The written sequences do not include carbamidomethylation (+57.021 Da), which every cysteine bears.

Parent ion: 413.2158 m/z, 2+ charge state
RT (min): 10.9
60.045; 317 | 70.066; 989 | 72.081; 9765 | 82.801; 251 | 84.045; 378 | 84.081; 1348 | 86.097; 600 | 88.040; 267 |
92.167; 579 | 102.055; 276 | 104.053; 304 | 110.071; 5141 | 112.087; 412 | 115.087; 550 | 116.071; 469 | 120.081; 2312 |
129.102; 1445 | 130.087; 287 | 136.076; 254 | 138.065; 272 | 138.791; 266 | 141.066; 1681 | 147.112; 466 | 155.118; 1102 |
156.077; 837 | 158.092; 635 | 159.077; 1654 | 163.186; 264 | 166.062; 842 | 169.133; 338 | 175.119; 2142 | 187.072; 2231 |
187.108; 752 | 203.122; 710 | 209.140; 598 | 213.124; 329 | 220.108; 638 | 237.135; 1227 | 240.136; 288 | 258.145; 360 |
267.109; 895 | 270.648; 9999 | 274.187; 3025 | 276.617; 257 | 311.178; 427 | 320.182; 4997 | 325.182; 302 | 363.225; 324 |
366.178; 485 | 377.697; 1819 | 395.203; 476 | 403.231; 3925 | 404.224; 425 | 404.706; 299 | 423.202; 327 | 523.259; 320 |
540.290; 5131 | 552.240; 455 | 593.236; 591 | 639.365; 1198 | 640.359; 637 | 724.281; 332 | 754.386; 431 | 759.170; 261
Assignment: ADVHEVR (99%)
Mods: none
Molecular formula: C34H56N12O12
Matched intensity: 73%
Bond coverage: 6 of 6
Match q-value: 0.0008
From protein: Pyruvate kinase PKM (Pkm, P52480)
Location: 249-255
Taxon: Mus musculus
Observed mass: 824.417 Da
Termini: one end was not made by the enzyme
Peak annotations:
72.08 → immonium V
84.05 → immonium E-H2O
88.04 → immonium D
102.06 → immonium E
110.07 → immonium H
112.09 → immonium R-NH3
158.09 → y1-NH3
159.08 → a2
175.12 → y1
187.07 → b2
209.14 → internal VH-CO
237.14 → internal VH
258.15 → a3
267.11 → internal HE
270.65 → y4²⁺
274.19 → y2
311.18 → y5-H2O²⁺
320.18 → y5²⁺
366.18 → internal VHE
377.70 → y6²⁺
395.20 → a4
403.23 → y3
404.71 → parent-NH3²⁺
423.20 → b4
523.26 → y4-NH3
540.29 → y4
552.24 → b5
639.37 → y5
754.39 → y6

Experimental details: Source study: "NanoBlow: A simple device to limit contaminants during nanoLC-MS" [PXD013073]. organism=Mus musculus. Conditions of this sample: material: brain tryptic digest; dose: 500 ng peptide injected. Digestion protease: trypsin. The instrument in this experiment was Q Exactive; ions were fragmented by HCD.